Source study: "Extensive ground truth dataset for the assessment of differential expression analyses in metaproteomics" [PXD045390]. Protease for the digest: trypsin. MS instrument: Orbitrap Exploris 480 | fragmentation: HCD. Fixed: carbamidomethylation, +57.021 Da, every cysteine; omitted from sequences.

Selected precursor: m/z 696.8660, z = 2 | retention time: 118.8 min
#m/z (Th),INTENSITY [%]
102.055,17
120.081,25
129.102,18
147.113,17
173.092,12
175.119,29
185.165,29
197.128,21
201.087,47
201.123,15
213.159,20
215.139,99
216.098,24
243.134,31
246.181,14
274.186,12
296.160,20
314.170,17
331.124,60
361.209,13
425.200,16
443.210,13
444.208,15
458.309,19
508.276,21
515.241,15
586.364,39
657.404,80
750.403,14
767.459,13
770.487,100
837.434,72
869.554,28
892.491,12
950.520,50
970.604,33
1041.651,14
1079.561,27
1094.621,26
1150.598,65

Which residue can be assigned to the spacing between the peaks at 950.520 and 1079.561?
A residue mass of 129.043, that of glutamate (E), matches the observed gap of 129.041.

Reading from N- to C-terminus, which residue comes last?
Lysine, K.

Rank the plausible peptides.
EIAELSEIFDVK - 99%

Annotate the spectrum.
102.06 is a(1), 120.08 is immonium F, 129.10 is y(1)-H2O, 147.11 is y(1), 173.09 is int. AE-CO, 201.09 is int. AE, 201.12 is int. LS, 215.14 is a(2), 243.13 is b(2), 246.18 is y(2), 296.16 is b(3)-H2O, 314.17 is b(3), 361.21 is y(3), 425.20 is b(4)-H2O, 443.21 is b(4), 508.28 is y(4), 750.40 is y(6), 837.43 is y(7), 950.52 is y(8), 1079.56 is y(9), 1150.60 is y(10)
Looks chimeric with: TNDIAGDGTTTATVLAQAIVR [z=3] - 175.12 is y(1), 216.10 is b(2), 274.19 is y(2), 331.12 is b(3), 444.21 is b(4), 458.31 is y(4), 515.24 is b(5), 586.36 is y(5), 657.40 is y(6), 770.49 is y(7), 869.55 is y(8), 970.60 is y(9)